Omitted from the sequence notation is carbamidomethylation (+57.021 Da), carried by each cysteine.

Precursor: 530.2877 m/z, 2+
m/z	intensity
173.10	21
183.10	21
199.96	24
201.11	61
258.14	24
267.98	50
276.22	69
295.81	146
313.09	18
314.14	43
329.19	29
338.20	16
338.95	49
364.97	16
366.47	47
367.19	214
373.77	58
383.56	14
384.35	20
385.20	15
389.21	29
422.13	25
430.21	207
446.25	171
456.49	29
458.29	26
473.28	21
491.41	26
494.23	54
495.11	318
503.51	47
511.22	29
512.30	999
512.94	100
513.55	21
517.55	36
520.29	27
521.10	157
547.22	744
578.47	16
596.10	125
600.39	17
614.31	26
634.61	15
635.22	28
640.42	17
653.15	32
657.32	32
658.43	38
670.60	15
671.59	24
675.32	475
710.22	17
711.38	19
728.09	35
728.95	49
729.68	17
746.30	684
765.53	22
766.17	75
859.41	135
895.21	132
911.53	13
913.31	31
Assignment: EAIAQTGLEK 99%
Elemental formula: C45H78N12O17 | Calculated mass: 1058.5608 Da | Precursor error: +0.1 ppm | Bond coverage: 7 of 9 | Species: Oryza sativa | Precursor neutral mass: 1058.561 Da | Stretches of unproven order: E1-A2, E9-K10
Annotation: 276.22 y(2)+ +EK, 389.21 y(3)+ +L, 446.25 y(4)+ +G, 547.22 y(5)+ +T, 675.32 y(6)+ +Q, 746.30 y(7)+ +A, 373.77 y(7)++, 859.41 y(8)+ +I, 430.21 y(8)++, 201.11 b(2)+ +EA, 314.14 b(3)+ +I, 512.94 b(5)+ +AQ, 614.31 b(6)+ +T, 258.14 y(2)-H2O+, 657.32 y(6)-H2O+, 183.10 b(2)-H2O+, 367.19 b(4)-H2O+, 495.11 b(5)-H2O+, 596.10 b(6)-H2O+, 653.15 b(7)-H2O+, 173.10 a(2)+, 521.10 p-H2O++

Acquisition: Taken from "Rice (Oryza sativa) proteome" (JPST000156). Sample source (organism): Oryza sativa. Sample details: material: undifferentiated cultured cells; extract: tryptic digest; fraction: SCX fraction 1. Proteins were proteolysed with trypsin. The mass spectrometer was LTQ Orbitrap. Fragment m/z values are accurate only to about 0.5.